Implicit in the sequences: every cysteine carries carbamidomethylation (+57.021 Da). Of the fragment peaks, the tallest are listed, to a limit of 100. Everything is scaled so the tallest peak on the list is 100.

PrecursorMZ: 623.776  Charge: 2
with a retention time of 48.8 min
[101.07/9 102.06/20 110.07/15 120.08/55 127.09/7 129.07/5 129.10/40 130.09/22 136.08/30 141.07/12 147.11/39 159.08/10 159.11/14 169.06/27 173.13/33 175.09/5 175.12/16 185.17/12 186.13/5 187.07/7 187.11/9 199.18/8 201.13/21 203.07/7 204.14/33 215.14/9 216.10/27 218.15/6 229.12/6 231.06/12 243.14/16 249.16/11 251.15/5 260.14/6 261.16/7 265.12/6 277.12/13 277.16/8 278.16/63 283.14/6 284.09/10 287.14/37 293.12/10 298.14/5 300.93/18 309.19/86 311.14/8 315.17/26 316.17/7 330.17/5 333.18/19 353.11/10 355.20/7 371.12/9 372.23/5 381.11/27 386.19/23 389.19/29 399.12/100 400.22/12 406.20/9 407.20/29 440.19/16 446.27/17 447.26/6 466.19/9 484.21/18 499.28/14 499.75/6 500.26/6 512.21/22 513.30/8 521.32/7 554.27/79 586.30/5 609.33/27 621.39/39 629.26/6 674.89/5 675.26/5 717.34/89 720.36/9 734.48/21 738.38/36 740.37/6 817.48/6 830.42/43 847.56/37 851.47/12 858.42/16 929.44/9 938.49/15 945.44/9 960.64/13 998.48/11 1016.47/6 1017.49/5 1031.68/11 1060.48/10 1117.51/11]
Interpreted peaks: {"102.06": "a1", "120.08": "F immonium", "129.10": "y1-H2O", "130.09": "y1-NH3", "136.08": "Y immonium", "147.11": "y1", "159.08": "a2", "169.06": "b2-H2O", "187.07": "b2", "260.14": "y2-H2O", "278.16": "y2", "284.09": "b3-H2O", "389.19": "y3-H2O", "399.12": "b4-H2O", "407.20": "y3", "440.19": "int(YFE)", "512.21": "b5-H2O", "554.27": "y4", "675.26": "b6-H2O", "717.34": "y5", "830.42": "y6", "1060.48": "y8", "1117.51": "y9"}
Shortlist:
1. EGN[Deamidated]DLYFEMK 99%
PTMs: deamidation on N3
Elemental formula: C55H79N11O20S
Theoretical neutral mass: 1245.5224 Da
Explained intensity: 42%
Bond coverage: 8 of 9
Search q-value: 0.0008
Organism: Carnobacterium maltaromaticum
Precursor neutral mass: 1245.537 Da
Order not fixed by the main ion series: N3-D4

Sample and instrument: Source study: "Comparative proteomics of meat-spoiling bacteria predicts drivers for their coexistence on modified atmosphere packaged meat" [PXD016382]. Recorded for this sample: material: bacterial cells; medium: meat simulation medium; time: exponential growth phase. Digestion was done with trypsin. The fragmentation method was HCD, and the measurements were made on Q Exactive HF-X.